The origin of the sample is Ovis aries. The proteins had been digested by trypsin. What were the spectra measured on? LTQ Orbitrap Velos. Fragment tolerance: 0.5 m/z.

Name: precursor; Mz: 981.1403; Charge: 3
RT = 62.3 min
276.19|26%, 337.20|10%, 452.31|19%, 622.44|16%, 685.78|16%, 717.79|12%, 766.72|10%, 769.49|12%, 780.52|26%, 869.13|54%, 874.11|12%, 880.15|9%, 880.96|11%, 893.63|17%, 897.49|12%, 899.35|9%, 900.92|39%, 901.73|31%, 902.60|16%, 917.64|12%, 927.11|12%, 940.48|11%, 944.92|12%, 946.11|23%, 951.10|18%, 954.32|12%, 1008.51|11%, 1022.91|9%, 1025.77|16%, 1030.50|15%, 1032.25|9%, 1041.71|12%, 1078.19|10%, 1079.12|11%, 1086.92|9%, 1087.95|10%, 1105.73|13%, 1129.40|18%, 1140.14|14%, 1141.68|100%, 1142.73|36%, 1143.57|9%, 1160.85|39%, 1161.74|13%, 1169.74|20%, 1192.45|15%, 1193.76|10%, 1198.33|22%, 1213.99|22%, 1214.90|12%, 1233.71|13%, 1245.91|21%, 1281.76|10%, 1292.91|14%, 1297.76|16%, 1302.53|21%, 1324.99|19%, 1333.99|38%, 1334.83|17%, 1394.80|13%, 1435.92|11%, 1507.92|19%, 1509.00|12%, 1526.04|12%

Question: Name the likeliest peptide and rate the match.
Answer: (-17.03)-QKPDGIFQEDGPVIHQEM(+15.99)IGGFKDTR
Reliability: firm

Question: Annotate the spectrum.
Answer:
- 276.19: y2
- 337.20: b3
- 452.31: b4
- 622.44: b6
- 769.49: b7
- 780.52: y7
- 869.13: y23+++
- 893.63: y8
- 897.49: b8
- 900.92: y16++
- 1008.51: b9-H2O
- 1141.68: b10
- 1142.73: b10 isotope
- 1160.85: y20++
- 1169.74: y10
- 1245.91: y22++
- 1297.76: y11
- 1333.99: b24++
- 1394.80: b13
- 1507.92: b14
- 1509.00: b14 isotope

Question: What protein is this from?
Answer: Complement C3 (JEQ12_016412, A0A836AC75), residues 1086 to 1111 (not unique: other genes encoding it, 3).

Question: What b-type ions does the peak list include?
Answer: b3, b4, b6, b7, b8, b10, b13, b14 and b24.

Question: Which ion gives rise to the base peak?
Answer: m/z 1141.68 is identified as b10, representing the first 10 residues (QKPDGIFQED), charge 1+.

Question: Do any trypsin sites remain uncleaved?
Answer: Count: 1. Location: after K23.